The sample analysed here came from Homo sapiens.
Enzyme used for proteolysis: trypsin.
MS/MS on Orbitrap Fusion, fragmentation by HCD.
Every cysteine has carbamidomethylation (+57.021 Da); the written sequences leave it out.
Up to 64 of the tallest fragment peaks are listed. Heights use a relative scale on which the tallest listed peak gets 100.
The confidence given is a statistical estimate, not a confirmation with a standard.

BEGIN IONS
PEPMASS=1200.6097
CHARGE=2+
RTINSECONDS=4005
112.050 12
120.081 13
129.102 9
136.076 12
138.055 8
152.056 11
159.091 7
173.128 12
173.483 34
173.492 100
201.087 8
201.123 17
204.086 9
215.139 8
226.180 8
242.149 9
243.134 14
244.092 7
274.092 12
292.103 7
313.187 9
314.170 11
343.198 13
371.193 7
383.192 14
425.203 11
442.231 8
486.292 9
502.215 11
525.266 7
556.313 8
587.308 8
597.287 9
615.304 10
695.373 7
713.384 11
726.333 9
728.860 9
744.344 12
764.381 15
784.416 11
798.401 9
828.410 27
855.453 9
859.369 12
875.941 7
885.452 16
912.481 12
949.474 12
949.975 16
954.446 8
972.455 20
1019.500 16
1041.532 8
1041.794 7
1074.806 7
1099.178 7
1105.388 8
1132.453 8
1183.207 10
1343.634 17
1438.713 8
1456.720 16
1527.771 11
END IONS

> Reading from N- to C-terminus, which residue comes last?
A (alanine).

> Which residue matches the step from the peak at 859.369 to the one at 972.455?
Peak-to-peak difference 113.086; matches leucine or isoleucine (L/I), residue mass 113.084.

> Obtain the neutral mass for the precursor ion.
Subtract 1.00728 from the m/z and multiply the result by 2: 2399.205 Da.

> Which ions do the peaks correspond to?
201.12 is b2+; 502.22 is b5+; 615.30 is b6+; 744.34 is b7+; 859.37 is b8+; 972.46 is b9+; 1343.63 is b12+; 1456.72 is b13+; 728.86 is b13++; 764.38 is b14++; 828.41 is b15++; 949.47 is b17++; 855.45 is y9-H2O+; 597.29 is b6-H2O+; 726.33 is b7-H2O+; 954.45 is b9-H2O+; 1438.71 is b13-H2O+; 875.94 is b16-H2O++; 1019.50 is b19-H2O++; 173.13 is a2+; 587.31 is a6+; 313.19 is internal QIA; 314.17 is internal LEA; 343.20 is internal ASLA; 371.19 is internal QLE; 442.23 is internal AQLE; 949.98 is b17++ isotope

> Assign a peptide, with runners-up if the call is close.
1. SLEGDLEDLKDQIAQLEASLAAA [0.99]